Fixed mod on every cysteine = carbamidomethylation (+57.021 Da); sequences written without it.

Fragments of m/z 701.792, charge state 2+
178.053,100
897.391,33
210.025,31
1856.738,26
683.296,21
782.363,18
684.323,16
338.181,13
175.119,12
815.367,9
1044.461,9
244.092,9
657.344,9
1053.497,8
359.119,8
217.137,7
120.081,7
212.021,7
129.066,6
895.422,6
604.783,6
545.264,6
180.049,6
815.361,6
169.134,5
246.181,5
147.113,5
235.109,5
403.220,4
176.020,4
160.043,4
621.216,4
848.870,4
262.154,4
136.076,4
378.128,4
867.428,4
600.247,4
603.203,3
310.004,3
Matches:
1. AGDDFDVTEDYR (high, 99%)
Molecular formula: C59H83N15O25; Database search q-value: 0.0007; Protein: Ribosome production factor 2 homolog (RPF2, Q9H7B2); Location: 146-157; Species: Homo sapiens; Neutral mass: 1401.569 Da; Specificity: one end was not made by the enzyme
Matched peaks: y1 = 175.119; y2 = 338.181; y5 = 683.296; y6 = 782.363; y7 = 897.391; y8 = 1044.461; b2 = 129.066; b3 = 244.092; b4 = 359.119; b6 = 621.216; b6-18 = 603.203; internal DDF = 378.128; immonium F = 120.081; immonium Y = 136.076

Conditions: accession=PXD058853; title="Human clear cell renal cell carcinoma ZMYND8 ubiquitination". Source species: Homo sapiens. Conditions of this sample: strain: HEK293T; material: cell lysate immunoprecipitate; genotype: overexpression of tagged ZMYND8, ubiquitin and SPOP. Digestion of the proteins employed trypsin. MS/MS acquired on LTQ Orbitrap Elite. Charge deconvolution was applied to those fragments whose charge was readable.